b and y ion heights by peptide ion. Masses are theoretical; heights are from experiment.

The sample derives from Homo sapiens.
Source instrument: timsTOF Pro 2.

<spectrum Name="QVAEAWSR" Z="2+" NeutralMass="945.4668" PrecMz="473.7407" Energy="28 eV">
<productMz>262.151 448.230 519.267 648.310 685.330 719.347 818.416</productMz>
<abundance>14.8 36.5 83.1 44.1 6.0 100.0 14.6</abundance>
<label>"y2" "y3" "y4" "y5" "b6" "y6" "y7"</label>
</spectrum>

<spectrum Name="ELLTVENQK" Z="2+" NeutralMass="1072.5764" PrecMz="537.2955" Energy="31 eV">
<productMz>243.134 275.171 356.218 389.214 457.266 518.257 617.325 718.373 831.457 944.541</productMz>
<abundance>56.0 91.1 9.0 51.5 30.6 100.0 45.5 83.6 73.9 17.9</abundance>
<label>"b2" "y2" "b3" "y3" "b4" "y4" "y5" "y6" "y7" "y8"</label>
</spectrum>

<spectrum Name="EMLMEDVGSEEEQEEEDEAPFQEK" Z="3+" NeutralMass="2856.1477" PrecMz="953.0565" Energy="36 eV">
<productMz>276.155 360.190 374.174 404.214 482.225 505.215 551.282 611.267 634.258 648.335 675.788 719.372 739.818 749.284 804.339 848.353 848.415 905.374 933.382 963.442 992.406 1005.408 1054.943 1092.484 1176.977 1221.527 1299.040</productMz>
<abundance>32.1 56.0 53.5 23.9 32.1 28.3 6.9 35.8 6.9 100.0 32.7 37.1 34.0 37.1 34.0 50.3 16.4 49.7 16.4 13.8 20.8 20.8 20.1 16.4 28.3 16.4 22.6</abundance>
<label>"y2" "y6^2" "b3" "y3" "y8^2" "b4" "y4" "y10^2" "b5" "y5" "y11^2" "y6" "y12^2" "b6" "y13^2" "b7" "y7" "b8" "y15^2" "y8" "b9" "y17^2" "y18^2" "y9" "y20^2" "y10" "y22^2"</label>
</spectrum>

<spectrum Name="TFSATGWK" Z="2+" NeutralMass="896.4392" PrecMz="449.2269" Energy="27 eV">
<productMz>249.123 333.192 390.214 491.261 562.298 565.262 649.330 796.399</productMz>
<abundance>9.8 28.0 7.5 13.5 13.9 2.8 100.0 9.4</abundance>
<label>"b2" "y2" "y3" "y4" "y5" "b6" "y6" "y7"</label>
</spectrum>

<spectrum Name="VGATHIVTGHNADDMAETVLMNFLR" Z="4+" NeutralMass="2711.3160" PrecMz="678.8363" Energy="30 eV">
<productMz>435.271 446.757 466.241 487.264 549.314 579.325 637.318 678.393 680.355 694.831 760.352 777.868 793.439 795.870 860.391 892.507 910.915 938.938 960.449 993.555</productMz>
<abundance>48.9 11.7 34.0 64.9 59.6 43.6 21.3 31.9 41.5 66.0 42.6 42.6 100.0 23.4 12.8 60.6 35.1 42.6 50.0 24.5</abundance>
<label>"y3" "y7^2" "b5" "b10^2" "y4" "b6" "b13^2" "b7" "y5" "b14^2" "b15^2" "y13^2" "y6" "b16^2" "b17^2" "y7" "b18^2" "y16^2" "b19^2" "y8"</label>
</spectrum>

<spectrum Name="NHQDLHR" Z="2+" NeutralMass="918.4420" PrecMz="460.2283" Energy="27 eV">
<productMz>252.109 312.178 380.168 425.262 495.195 540.289 608.279 668.347 745.338</productMz>
<abundance>36.0 19.8 9.9 55.9 42.3 100.0 54.1 37.8 9.0</abundance>
<label>"b2" "y2" "b3" "y3" "b4" "y4" "b5" "y5" "b6"</label>
</spectrum>

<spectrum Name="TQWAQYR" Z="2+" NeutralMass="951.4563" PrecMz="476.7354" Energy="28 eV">
<productMz>230.114 338.182 416.193 466.241 537.278 615.289 723.357 778.352 851.416</productMz>
<abundance>36.1 28.1 19.4 16.7 42.4 18.1 100.0 3.8 8.0</abundance>
<label>"b2" "y2" "b3" "y3" "y4" "b5" "y5" "b6" "y6"</label>
</spectrum>

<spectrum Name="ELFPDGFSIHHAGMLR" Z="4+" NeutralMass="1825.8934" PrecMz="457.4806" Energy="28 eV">
<productMz>342.684 411.214 419.243 467.756 476.265 547.302 584.806 613.317 659.304 670.830 684.361 821.420</productMz>
<abundance>85.7 59.3 52.7 100.0 48.3 41.7 47.2 12.1 48.3 48.3 79.1 24.2</abundance>
<label>"y6^2" "y7^2" "y3" "y8^2" "y4" "y5" "y10^2" "y11^2" "b6" "y12^2" "y6" "y7"</label>
</spectrum>

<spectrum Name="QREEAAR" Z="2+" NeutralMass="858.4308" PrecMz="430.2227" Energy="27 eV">
<productMz>285.167 317.193 414.210 446.236 543.252 575.278 614.289 685.326</productMz>
<abundance>30.5 56.1 50.0 100.0 51.2 70.8 31.7 45.1</abundance>
<label>"b2" "y3" "b3" "y4" "b4" "y5" "b5" "b6"</label>
</spectrum>

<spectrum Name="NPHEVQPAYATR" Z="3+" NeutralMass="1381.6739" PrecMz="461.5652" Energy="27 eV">
<productMz>212.103 276.167 339.682 347.204 349.162 353.169 437.214 478.204 510.267 577.273 581.304 586.296 678.357 705.331 873.421</productMz>
<abundance>31.6 18.7 24.9 52.6 12.4 20.1 20.1 19.6 47.4 52.1 44.0 28.2 100.0 19.6 4.8</abundance>
<label>"b2" "y2" "y6^2" "y3" "b3" "b6^2" "b8^2" "b4" "y4" "b5" "y5" "y10^2" "y6" "b6" "b8"</label>
</spectrum>

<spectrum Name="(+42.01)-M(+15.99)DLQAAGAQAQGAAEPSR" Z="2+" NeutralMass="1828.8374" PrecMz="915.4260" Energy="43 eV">
<productMz>262.151 305.080 359.204 418.164 488.246 546.223 559.283 617.260 687.342 688.297 745.319 815.401 816.356 886.438 1014.496 1015.451 1142.555 1213.592 1284.629</productMz>
<abundance>42.5 83.7 72.5 75.0 31.2 61.2 35.0 100.0 50.0 32.5 65.0 67.5 55.0 41.3 60.0 28.8 27.5 28.8 30.0</abundance>
<label>"y2" "b2" "y3" "b3" "y4" "b4" "y5" "b5" "y7" "b6" "b7" "y8" "b8" "y9" "y10" "b10" "y12" "y13" "y14"</label>
</spectrum>